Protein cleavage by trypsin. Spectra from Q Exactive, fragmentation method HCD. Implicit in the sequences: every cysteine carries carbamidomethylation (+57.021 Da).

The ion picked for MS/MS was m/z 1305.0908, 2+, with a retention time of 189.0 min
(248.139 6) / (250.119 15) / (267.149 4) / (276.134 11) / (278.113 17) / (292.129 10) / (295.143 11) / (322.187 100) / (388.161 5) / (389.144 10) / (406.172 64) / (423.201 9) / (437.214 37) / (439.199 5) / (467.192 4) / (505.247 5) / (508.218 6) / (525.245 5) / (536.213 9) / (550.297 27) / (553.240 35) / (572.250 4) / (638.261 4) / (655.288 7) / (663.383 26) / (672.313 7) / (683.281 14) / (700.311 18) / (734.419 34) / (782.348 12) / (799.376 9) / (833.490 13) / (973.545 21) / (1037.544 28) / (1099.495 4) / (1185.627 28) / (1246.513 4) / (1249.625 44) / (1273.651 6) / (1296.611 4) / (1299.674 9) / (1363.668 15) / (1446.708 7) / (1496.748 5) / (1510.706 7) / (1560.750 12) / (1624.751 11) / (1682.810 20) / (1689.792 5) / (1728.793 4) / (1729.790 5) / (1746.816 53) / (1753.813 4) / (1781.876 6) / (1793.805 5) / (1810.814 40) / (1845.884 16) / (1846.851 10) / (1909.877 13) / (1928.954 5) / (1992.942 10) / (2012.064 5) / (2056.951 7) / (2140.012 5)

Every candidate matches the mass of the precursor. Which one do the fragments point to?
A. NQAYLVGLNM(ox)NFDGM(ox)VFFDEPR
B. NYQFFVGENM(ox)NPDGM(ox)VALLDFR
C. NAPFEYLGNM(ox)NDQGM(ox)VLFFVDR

Choice B (NYQFFVGENM(ox)NPDGM(ox)VALLDFR).

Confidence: confident, 99%
Labelled peaks: 248.14 [internal-QF-CO], 250.12 [a2], 267.15 [internal-FF-CO], 276.13 [internal-QF], 278.11 [b2], 292.13 [internal-YQ], 295.14 [internal-FF], 322.19 [y2], 388.16 [b3-H2O], 389.14 [b3-NH3], 406.17 [b3], 423.20 [internal-QFF], 437.21 [y3], 439.20 [internal-YQF], 525.25 [a4], 536.21 [b4-NH3], 550.30 [y4], 553.24 [b4], 663.38 [y5], 672.31 [a5], 683.28 [b5-NH3], 700.31 [b5], 734.42 [y6], 782.35 [b6-NH3], 799.38 [b6], 833.49 [y7], 973.55 [y9-CH4SO], 1037.54 [y9], 1099.50 [b9], 1185.63 [y11-CH4SO], 1246.51 [b10], 1249.63 [y11], 1299.67 [y12-CH4SO], 1363.67 [y12], 1446.71 [y13-CH4SO], 1510.71 [y13], 1560.75 [y14-CH4SO], 1624.75 [y14], 1689.79 [y15-CH4SO], 1746.82 [y16-CH4SO], 1810.81 [y16], 1845.88 [y17-CH4SO], 1909.88 [y17], 1992.94 [y18-CH4SO], 2056.95 [y18], 2140.01 [y19-CH4SO]